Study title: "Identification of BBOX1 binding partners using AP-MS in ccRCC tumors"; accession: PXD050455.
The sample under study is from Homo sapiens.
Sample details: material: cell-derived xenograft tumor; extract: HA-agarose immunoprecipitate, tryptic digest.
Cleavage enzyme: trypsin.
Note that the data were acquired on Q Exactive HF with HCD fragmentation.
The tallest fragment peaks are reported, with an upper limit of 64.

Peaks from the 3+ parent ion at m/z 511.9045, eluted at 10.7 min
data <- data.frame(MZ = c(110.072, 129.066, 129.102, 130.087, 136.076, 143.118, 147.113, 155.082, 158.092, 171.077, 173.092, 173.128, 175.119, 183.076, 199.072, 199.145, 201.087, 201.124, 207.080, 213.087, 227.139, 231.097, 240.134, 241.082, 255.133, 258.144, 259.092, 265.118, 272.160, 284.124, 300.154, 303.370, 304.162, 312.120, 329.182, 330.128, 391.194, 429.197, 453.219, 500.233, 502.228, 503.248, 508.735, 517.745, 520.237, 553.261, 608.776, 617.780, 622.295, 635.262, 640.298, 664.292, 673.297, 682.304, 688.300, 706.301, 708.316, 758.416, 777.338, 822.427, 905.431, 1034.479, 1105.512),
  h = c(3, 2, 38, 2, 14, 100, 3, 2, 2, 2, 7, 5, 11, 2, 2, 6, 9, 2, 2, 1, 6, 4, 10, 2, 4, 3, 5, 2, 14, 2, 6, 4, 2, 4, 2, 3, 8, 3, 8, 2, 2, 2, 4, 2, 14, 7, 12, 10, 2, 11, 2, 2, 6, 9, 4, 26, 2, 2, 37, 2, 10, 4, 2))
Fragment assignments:
175.12,y1 +R
304.16,y2 +E
391.19,y3 +S
520.24,y4 +E
635.26,y5 +D
706.30,y6 +A
777.34,y7 +A
905.43,y8 +K
453.22,y8²⁺
1034.48,y9 +E
517.75,y9²⁺
1105.51,y10 +A
553.26,y10²⁺
617.78,y11²⁺ +E
682.30,y12²⁺ +E
300.15,b2 +[Carbamidomethyl]-LE
429.20,b3 +E
500.23,b4 +A
158.09,y1-NH3
502.23,y4-H2O
508.74,y9-H2O²⁺
608.78,y11-H2O²⁺
673.30,y12-H2O²⁺
143.12,a1
272.16,a2
173.09,EA-CO internal
183.08,EA-H2O internal
201.09,EA internal
231.10,EE-CO internal
240.13,EK-H2O internal
241.08,EE-H2O internal
258.14,EK internal
259.09,EE internal
312.12,EEA-H2O internal
329.18,AEK internal
330.13,EEA internal
Leading candidate: [Carbamidomethyl]-LEEAEKAADESER - fairly high
Mass error: -2.5 ppm
Explained intensity: 75%
Order taken from the database: none